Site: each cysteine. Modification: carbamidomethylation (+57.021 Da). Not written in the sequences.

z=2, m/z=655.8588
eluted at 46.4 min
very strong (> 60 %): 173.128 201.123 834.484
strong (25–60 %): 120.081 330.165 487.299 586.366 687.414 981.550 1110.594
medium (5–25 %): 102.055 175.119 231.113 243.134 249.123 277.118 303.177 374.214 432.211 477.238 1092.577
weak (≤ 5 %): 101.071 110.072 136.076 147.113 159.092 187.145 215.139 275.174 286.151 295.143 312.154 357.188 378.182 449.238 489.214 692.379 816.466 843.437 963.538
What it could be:
- SLEFFTVLAQR: secure, 99%
PTMs: none | Molecular formula: C61H95N15O17 | Monoisotopic mass: 1309.7030 Da | Mass error: +0.0 ppm | Share of listed intensity explained: 95% | Bond coverage: 9 of 10 | From protein: Guanine nucleotide-binding protein-like 3 (GNL3, Q9BVP2) | Position in protein: 361-371 | Taxon: Homo sapiens | Measured neutral mass: 1309.703 Da
Fragment assignments: immonium Q 101.071, immonium E 102.055, immonium F 120.081, a2 173.128, y1 175.119, b2 201.123, int LE-28 215.139, int FT-18 231.113, int LE 243.134, int FT 249.123, int EF 277.118, y2-17 286.151, int FF 295.143, y2 303.177, b3-18 312.154, b3 330.165, y3-17 357.188, y3 374.214, a4 449.238, b4 477.238, y4 487.299, y5 586.366, y6 687.414, y7-18 816.466, y7 834.484, y8-18 963.538, y8 981.550, y9-18 1092.577, y9 1110.594

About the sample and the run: The biological source of the sample is Homo sapiens. Conditions of this sample: run type: fraction series; strain: Hep3B; material: cells; health: hepatocellular carcinoma; method: Q Exactive, data-dependent LC-MS/MS; fraction: fraction 18. Dissociation method: HCD.